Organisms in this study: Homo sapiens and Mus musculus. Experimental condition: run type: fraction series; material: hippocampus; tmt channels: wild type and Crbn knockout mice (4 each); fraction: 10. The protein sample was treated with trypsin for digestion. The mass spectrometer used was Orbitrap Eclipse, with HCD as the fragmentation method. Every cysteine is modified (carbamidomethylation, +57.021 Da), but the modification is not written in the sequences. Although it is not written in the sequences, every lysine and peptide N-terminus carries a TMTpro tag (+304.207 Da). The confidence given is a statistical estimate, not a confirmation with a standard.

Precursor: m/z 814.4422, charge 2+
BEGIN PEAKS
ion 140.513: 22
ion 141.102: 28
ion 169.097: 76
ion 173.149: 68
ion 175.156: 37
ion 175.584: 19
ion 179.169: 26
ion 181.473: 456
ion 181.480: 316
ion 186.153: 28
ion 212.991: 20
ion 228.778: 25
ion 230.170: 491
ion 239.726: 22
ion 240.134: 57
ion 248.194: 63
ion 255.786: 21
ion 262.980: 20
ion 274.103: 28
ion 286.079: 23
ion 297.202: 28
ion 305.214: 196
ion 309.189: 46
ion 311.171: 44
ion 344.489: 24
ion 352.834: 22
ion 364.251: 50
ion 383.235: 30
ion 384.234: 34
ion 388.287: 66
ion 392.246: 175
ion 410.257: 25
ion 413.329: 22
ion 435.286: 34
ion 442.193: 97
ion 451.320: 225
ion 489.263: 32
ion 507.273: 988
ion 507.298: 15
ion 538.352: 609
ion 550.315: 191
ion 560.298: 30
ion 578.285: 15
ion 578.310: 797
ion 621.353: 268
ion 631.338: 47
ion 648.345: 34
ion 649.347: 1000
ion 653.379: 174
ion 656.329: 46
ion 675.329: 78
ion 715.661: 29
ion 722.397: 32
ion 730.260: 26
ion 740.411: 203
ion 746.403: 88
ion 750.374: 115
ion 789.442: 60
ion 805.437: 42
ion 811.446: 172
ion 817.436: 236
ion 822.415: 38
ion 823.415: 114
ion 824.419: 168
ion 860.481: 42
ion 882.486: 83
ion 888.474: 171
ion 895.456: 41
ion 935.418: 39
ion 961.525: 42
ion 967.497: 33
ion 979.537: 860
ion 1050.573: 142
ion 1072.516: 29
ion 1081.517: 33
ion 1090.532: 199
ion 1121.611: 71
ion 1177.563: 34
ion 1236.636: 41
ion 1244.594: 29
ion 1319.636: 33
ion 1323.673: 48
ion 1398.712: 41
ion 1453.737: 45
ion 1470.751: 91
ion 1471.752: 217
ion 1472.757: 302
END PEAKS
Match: SDAAPAASDSK
Estimated confidence: very strong
PTMs: only the fixed ones
Intensity explained: 68%
Bonds covered: 10 of 10
Precursor neutral mass: 1626.870 Da
Peak labels: y1 (451.320); y2 (538.352); y3 (653.379); y4 (740.411); y5 (811.446); y6 (882.486); y7 (979.537); y8 (1050.573); y9 (1121.611); y10 (1236.636); b1 (392.246); b2 (507.273); b3 (578.310); b4 (649.347); b5 (746.403); b6 (817.436); b7 (888.474); b9 (1090.532); b10 (1177.563); y4-H2O (722.397); y7-H2O (961.525); b2-H2O (489.263); b3-H2O (560.298); b4-H2O (631.338); b9-H2O (1072.516); a1 (364.251); a3 (550.315); a4 (621.353); a6 (789.442); a7 (860.481); parent-H2O 2+ (805.437); AP-CO internal (141.102); AP internal (169.097); AAP internal (240.134); ASD internal (274.103); AAPA internal (311.171); PAASD internal (442.193); tag ion (305.214)